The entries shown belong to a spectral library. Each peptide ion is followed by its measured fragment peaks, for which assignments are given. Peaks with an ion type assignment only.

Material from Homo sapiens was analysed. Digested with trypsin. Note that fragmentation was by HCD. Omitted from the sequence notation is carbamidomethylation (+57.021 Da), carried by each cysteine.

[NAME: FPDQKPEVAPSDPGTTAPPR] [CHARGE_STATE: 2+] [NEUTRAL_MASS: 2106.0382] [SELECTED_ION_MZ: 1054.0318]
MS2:
(120.081 6) "immonium F"
(175.120 2) "y1+"
(185.093 2) "internal PS"
(213.088 12) "internal PD"
(217.135 5) "a2+"
(227.104 6) "internal PE"
(244.094 2) "internal DQ"
(245.130 2) "b2+"
(341.147 11) "internal PDQ"
(352.200 7) "y3-NH3+"
(360.157 5) "b3+"
(369.224 6) "y3+"
(397.214 2) "internal PEVA"
(440.262 2) "y4+"
(460.225 2) "a4+"
(469.244 2) "internal PDQK"
(488.217 6) "b4+"
(616.314 16) "b5+"
(779.416 2) "y8-NH3+"
(796.435 100) "y8+"
(1012.516 2) "b9+"
(1166.594 5) "y12+"
(1311.635 7) "b12+"
Chance of being right: 99%

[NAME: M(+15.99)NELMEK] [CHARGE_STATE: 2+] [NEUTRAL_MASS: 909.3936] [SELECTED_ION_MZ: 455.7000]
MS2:
(129.102 52) "y1-H2O+"
(130.086 40) "y1-NH3+"
(147.112 62) "y1+"
(198.087 19) "b2-CH4SO+"
(245.058 14) "b2-NH3+"
(258.144 58) "y2-H2O+"
(261.089 13) "internal ME"
(262.085 35) "b2+"
(276.154 62) "y2+"
(327.129 17) "b3-CH4SO+"
(357.177 13) "internal NEL"
(374.100 12) "b3-NH3+"
(391.127 33) "b3+"
(407.194 100) "y3+"
(423.703 75) "precursor-CH4SO++"
(447.190 32) "precursor-NH3++"
(487.184 8) "b4-NH3+"
(504.211 16) "b4+"
(520.279 82) "y4+"
(631.308 21) "y5-H2O+"
(649.320 57) "y5+"
(746.337 14) "y6-NH3+"
(763.362 47) "y6+"
Chance of being right: 90%